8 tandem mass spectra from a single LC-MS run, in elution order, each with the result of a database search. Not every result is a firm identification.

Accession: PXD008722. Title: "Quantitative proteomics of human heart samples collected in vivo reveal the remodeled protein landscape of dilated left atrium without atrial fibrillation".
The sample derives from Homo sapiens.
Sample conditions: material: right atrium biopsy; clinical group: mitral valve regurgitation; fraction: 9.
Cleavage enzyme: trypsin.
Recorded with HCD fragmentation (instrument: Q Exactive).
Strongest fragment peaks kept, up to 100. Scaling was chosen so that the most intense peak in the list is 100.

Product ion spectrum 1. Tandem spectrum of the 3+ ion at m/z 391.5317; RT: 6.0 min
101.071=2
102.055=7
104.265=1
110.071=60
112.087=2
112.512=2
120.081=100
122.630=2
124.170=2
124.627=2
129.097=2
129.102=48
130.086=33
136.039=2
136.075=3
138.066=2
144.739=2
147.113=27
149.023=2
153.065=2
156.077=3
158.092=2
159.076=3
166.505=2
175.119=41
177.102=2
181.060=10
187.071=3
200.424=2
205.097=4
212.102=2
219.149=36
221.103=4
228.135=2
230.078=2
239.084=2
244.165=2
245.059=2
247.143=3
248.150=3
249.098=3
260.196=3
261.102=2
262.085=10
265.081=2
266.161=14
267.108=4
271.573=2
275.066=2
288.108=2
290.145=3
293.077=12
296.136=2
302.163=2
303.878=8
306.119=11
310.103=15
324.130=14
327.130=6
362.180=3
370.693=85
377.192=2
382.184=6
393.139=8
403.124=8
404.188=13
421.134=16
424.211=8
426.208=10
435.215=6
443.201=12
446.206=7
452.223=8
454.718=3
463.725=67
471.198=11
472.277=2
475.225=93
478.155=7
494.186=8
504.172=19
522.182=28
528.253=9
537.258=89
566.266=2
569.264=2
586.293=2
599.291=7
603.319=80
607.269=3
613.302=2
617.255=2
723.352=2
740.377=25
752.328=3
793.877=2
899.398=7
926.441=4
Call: VFGEHKANDR, high, 99%
Modifications: none
Precursor mass error: -0.1 ppm
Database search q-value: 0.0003
Organism: Homo sapiens
Peak assignments:
120.081	imm. F
475.225	y4
537.258	y9 2+
370.693	y6 2+
603.319	y5
463.725	y8 2+
110.071	imm. H
175.119	y1
219.149	a2
740.377	y6
266.161	int. HK
324.130	int. GEH
404.188	y3
471.198	int. FGEH
306.119	int. GEH-H2O
426.208	y7-H2O 2+
528.253	y9-H2O 2+
452.223	int. GEHK
102.055	imm. E
435.215	y7 2+
205.097	int. FG
267.108	int. EH
926.441	y8
362.180	y6-NH3 2+
290.145	y2
159.076	int. GE-CO
249.098	int. EH-H2O
247.143	b2
187.071	int. GE
454.718	y8-H2O 2+
230.078	int. ND
112.087	imm. R-NH3
586.293	y5-NH3
158.092	y1-NH3
723.352	y6-NH3
177.102	int. FG-CO
302.163	y5 2+

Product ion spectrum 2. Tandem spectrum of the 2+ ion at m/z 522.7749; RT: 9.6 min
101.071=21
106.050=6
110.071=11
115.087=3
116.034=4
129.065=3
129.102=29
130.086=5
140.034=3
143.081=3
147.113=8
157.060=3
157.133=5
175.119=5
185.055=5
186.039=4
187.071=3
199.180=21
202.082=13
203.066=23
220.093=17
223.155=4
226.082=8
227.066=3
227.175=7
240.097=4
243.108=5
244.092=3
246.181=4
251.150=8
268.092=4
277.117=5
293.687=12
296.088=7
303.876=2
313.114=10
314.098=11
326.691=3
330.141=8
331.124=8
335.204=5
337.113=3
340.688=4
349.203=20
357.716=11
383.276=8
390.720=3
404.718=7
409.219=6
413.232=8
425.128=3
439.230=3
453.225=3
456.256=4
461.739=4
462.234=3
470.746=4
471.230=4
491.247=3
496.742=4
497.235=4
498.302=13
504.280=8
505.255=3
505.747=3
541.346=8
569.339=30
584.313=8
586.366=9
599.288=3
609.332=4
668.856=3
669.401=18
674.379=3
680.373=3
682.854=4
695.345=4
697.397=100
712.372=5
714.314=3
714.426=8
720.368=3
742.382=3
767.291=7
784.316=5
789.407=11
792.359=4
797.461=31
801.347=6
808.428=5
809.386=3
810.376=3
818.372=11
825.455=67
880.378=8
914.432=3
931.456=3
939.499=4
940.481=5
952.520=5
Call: LLRDAQQNS, high, 99%
Modifications: none
Precursor mass error: -0.7 ppm
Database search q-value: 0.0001
Organism: Homo sapiens
Peak assignments:
697.397	b6
825.455	b7
797.461	a7
569.339	b5
203.066	y2-NH3
199.180	a2
101.071	imm. Q
349.203	b6 2+
669.401	a6
220.093	y2
202.082	y2-H2O
498.302	b4
818.372	y7
331.124	y3-NH3
330.141	y3-H2O
541.346	a5
383.276	b3
413.232	b7 2+
227.175	b2
404.718	b7-NH3 2+
801.347	y7-NH3
106.050	y1
808.428	b7-NH3
243.108	int. QN
461.739	b8-NH3 2+
471.230	int. RDAQ
340.688	b6-NH3 2+
939.499	b8
456.256	int. LRDA
187.071	int. DA
914.432	y8-NH3
931.456	y8
680.373	b6-NH3

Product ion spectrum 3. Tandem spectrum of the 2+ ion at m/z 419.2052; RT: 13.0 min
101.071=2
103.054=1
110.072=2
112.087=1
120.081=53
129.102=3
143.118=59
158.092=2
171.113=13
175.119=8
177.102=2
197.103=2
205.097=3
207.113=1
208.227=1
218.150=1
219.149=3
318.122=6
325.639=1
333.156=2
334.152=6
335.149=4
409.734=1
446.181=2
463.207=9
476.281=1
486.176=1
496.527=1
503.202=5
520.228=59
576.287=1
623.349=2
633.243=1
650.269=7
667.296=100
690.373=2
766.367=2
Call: AVFGQC[Carbamidomethyl]R, high, 99%
Modifications: carbamidomethylation on C6
Precursor mass error: -0.5 ppm
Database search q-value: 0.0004
Organism: Homo sapiens
Peak assignments:
667.296	y5
520.228	y4
143.118	a2
120.081	imm. F
171.113	b2
463.207	y3
175.119	y1
650.269	y5-NH3
318.122	y2-NH3
334.152	y5 2+
503.202	y4-NH3
335.149	y2
205.097	int. FG
158.092	y1-NH3
177.102	int. FG-CO
333.156	int. FGQ
446.181	y3-NH3
101.071	imm. Q
766.367	y6
112.087	imm. R-NH3
325.639	y5-NH3 2+

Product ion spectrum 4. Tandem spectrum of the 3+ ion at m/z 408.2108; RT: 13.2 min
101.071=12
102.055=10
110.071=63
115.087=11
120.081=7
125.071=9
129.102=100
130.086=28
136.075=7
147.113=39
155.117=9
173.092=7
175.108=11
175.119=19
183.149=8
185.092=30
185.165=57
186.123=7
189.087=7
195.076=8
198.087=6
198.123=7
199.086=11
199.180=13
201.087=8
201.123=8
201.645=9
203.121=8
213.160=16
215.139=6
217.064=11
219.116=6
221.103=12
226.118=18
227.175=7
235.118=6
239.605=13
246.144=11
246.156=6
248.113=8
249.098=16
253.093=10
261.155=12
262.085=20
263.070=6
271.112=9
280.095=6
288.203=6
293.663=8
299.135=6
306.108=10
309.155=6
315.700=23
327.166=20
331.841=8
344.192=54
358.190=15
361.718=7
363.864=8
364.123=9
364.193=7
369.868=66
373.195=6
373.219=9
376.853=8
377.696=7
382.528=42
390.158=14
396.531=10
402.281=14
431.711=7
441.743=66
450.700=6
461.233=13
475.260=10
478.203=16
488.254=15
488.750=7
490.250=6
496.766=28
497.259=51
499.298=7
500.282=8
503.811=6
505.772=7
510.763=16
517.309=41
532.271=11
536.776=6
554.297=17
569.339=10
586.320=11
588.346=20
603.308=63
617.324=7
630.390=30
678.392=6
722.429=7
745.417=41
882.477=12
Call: DPQHDLDRVK, high, 99%
Modifications: none
Precursor mass error: +0.3 ppm
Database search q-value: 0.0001
Peak assignments:
129.102	y1-H2O
369.868	y9 3+
441.743	y7 2+
110.071	imm. H
497.259	y8-NH3 2+
745.417	y6
517.309	y4
147.113	y1
630.390	y5
185.092	a2
496.766	y8-H2O 2+
130.086	y1-NH3
315.700	y5 2+
554.297	y9 2+
478.203	b4
402.281	y3
239.605	b4 2+
101.071	imm. Q
882.477	y7
201.645	y3 2+
195.076	b2-H2O
500.282	y4-NH3
499.298	y4-H2O
505.772	y8 2+

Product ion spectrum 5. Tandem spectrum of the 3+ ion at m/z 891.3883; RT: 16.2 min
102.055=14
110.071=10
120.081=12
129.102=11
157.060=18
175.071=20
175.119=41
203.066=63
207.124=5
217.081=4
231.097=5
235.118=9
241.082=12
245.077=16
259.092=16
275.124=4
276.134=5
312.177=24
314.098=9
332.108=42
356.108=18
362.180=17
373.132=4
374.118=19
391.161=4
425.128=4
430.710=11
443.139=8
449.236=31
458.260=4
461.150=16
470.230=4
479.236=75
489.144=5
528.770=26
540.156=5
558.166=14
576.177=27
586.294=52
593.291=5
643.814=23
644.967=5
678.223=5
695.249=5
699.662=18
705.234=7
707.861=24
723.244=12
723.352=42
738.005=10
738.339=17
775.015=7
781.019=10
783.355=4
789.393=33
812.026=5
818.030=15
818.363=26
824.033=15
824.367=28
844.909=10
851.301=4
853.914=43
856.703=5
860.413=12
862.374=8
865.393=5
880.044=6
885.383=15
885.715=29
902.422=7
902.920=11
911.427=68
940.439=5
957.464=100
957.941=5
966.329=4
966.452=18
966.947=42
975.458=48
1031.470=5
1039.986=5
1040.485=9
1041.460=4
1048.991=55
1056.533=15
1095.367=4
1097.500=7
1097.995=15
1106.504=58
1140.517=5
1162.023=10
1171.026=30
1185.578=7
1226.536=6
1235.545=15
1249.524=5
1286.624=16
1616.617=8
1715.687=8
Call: SDEEDFQDEYKTEVPHHHHHR, high, 99%
Modifications: none
Precursor mass error: -0.2 ppm
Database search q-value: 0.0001
Organism: Homo sapiens
Peak assignments:
957.464	y7
479.236	y7 2+
911.427	y14 2+
203.066	b2
1106.504	y17 2+
1048.991	y16 2+
586.294	y4
975.458	y15 2+
853.914	y13 2+
332.108	b3
723.352	y5
966.947	y15-NH3 2+
175.119	y1
789.393	y12 2+
449.236	y3
1171.026	y18 2+
885.715	parent-NH3 3+
824.367	y19 3+ 13C
576.177	b5
528.770	y8 2+
312.177	y2
707.861	y11 2+
643.814	y10 2+
175.071	a2
374.118	int. DEE
966.452	y15-H2O 2+
356.108	int. DEE-H2O
362.180	y5 2+
461.150	b4
1286.624	y10
259.092	int. EE
245.077	int. DE
1056.533	y8
1097.995	y17-NH3 2+
824.033	y19 3+
885.383	parent-H2O 3+
1235.545	y19 2+
102.055	imm. E
558.166	b5-H2O
241.082	int. EE-H2O
120.081	imm. F
723.244	b6
860.413	y6
430.710	y6 2+
902.920	y14-NH3 2+
1162.023	y18-H2O 2+
110.071	imm. H
781.019	y18 3+
844.909	y13-H2O 2+
314.098	b3-H2O
1040.485	y16-NH3 2+
235.118	int. PH
862.374	y20 3+
443.139	b4-H2O
1715.687	b14
1616.617	b13
1185.578	y9
902.422	y14-H2O 2+
705.234	b6-H2O
1097.500	y17-H2O 2+
1226.536	y19-H2O 2+
231.097	int. TE
489.144	int. DEED
695.249	a6
1249.524	b20 2+
593.291	y9 2+
207.124	int. PH-CO
940.439	y7-NH3
1039.986	y16-H2O 2+
276.134	int. FQ
275.124	int. HH
458.260	int. KTEV
391.161	int. DFQ
851.301	b7
966.329	b8
783.355	int. PHHHHH
373.132	int. QDE
1095.367	b9
217.081	int. DE-CO

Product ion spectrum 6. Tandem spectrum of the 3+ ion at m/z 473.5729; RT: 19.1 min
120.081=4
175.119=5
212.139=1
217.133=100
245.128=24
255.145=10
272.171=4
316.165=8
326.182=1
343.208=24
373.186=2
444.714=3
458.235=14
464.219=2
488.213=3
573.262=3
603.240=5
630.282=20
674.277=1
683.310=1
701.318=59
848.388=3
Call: AM[Oxidation]SLNTLNVDAPR with an M+1 precursor, medium, 75%
Peak assignments:
343.208	y3
458.235	y4
255.145	y2-NH3
175.119	y1
272.171	y2
326.182	y3-NH3

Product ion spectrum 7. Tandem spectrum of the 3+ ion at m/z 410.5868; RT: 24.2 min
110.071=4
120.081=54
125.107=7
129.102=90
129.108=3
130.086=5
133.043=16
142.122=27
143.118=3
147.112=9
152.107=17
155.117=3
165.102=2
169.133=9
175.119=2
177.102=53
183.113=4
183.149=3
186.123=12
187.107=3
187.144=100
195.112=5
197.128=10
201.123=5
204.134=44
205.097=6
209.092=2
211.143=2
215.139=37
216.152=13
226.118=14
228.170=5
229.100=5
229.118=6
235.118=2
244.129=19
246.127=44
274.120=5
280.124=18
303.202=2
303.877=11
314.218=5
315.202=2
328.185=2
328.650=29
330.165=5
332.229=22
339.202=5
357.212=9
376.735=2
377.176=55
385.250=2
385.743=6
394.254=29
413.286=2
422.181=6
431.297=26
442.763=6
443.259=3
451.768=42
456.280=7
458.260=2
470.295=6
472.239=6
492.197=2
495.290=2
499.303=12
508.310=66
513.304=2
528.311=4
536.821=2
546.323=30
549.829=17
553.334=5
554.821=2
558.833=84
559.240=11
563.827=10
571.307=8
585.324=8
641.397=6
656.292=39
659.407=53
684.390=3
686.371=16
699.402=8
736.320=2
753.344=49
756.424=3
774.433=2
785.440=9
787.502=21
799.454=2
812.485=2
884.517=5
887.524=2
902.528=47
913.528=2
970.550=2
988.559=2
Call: LTLDKLDVKGK, high, 99%
Modifications: none
Precursor mass error: -0.4 ppm
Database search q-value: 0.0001
Organism: Homo sapiens
Peak assignments:
187.144	a2
129.102	y1-H2O
558.833	y10 2+
508.310	y9 2+
659.407	y6
902.528	y8
204.134	y2
451.768	y8 2+
215.139	b2
546.323	y5
394.254	y7 2+
431.297	y4
332.229	y3
787.502	y7
244.129	int. DK
549.829	y10-H2O 2+
216.152	y4 2+
499.303	y9-H2O 2+
186.123	y2-H2O
197.128	b2-H2O
147.112	y1
357.212	int. LDK
456.280	int. KLDV
442.763	y8-H2O 2+
229.118	int. LD
385.743	y7-NH3 2+
472.239	int. DKLD
641.397	y6-H2O
470.295	int. LDKL
130.086	y1-NH3
314.218	y3-H2O
228.170	int. VK
330.165	int. TLD
553.334	b5-H2O
884.517	y8-H2O
201.123	int. LD-CO
528.311	y5-H2O
187.107	y2-NH3
799.454	b7
385.250	y7-H2O 2+
458.260	int. TLDK
315.202	y3-NH3
328.185	int. LDV
413.286	y4-H2O
Likely co-fragmented peptide: GFC[Carbamidomethyl]LPPHC[Carbamidomethyl]SR (3+, m/z 410.85): y1 175.119, b2 205.097, y3 422.181, y4 559.240, y5 656.292, y6 753.344

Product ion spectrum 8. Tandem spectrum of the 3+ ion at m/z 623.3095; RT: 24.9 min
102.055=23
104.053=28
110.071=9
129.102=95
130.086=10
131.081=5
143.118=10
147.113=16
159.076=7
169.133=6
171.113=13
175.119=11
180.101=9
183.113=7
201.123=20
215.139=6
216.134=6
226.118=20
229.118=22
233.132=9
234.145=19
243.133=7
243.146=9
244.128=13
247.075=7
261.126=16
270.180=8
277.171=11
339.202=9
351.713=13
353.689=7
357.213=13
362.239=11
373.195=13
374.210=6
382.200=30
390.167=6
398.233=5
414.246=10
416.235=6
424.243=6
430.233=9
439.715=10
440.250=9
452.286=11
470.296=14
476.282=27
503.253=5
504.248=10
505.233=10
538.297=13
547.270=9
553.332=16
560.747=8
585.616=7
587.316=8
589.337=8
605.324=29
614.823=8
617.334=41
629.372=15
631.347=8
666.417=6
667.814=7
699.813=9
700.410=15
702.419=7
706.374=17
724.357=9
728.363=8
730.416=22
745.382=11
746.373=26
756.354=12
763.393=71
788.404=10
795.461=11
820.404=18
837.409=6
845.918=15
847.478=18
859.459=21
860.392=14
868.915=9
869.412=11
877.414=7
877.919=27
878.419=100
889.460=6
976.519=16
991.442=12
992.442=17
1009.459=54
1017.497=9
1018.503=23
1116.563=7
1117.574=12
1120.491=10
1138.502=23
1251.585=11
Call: IDKLM[Oxidation]IEMDGTENKSK, high, 99%
Modifications: oxidation on M5
Precursor mass error: -0.0 ppm
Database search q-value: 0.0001
Organism: Homo sapiens
Peak assignments:
878.419	y8
129.102	y1-H2O
763.393	y7
1009.459	y9
617.334	b5
382.200	y7 2+
605.324	y5
104.053	imm. M
476.282	y4
877.919	y15 2+
746.373	y7-NH3
1138.502	y10
102.055	imm. E
730.416	b6
229.118	b2
859.459	b7
201.123	a2
234.145	y2
820.404	y14 2+
992.442	y9-NH3
706.374	y6
147.113	y1
553.332	b5-CH4SO
261.126	int. LM[Oxidation]
845.918	y15-CH4SO 2+
470.296	b4
357.213	b3
373.195	y7-H2O 2+
244.128	int. DK
756.354	y13 2+
991.442	y9-H2O
452.286	b4-H2O
362.239	y3
1251.585	y11
869.412	y15-NH3 2+
745.382	y7-H2O
795.461	b7-CH4SO
1120.491	y10-H2O
130.086	y1-NH3
439.715	y8 2+
505.233	y9 2+
504.248	int. DKLM[Oxidation]
788.404	y14-CH4SO 2+
699.813	y12 2+
233.132	int. LM[Oxidation]-CO
547.270	y14 3+
868.915	y15-H2O 2+
243.146	int. NK
339.202	b3-H2O
724.357	y13-CH4SO 2+
430.233	b7 2+
560.747	y10-H2O 2+
589.337	a5
587.316	y5-H2O
243.133	int. IE
247.075	int. MD
353.689	y6 2+
585.616	y15 3+
667.814	y12-CH4SO 2+
159.076	int. GT
702.419	a6
216.134	y2-H2O
215.139	int. IE-CO
666.417	b6-CH4SO
390.167	int. M[Oxidation]IE
374.210	int. LM[Oxidation]I
503.253	int. LM[Oxidation]IE
131.081	int. GT-CO
Likely co-fragmented peptide: GIVEFASKPAAR (2+, m/z 623.35): b2 171.113, y1 175.119, b3 270.180, y4 414.246, y6 629.372, y7 700.410, y8 847.478, y9 976.519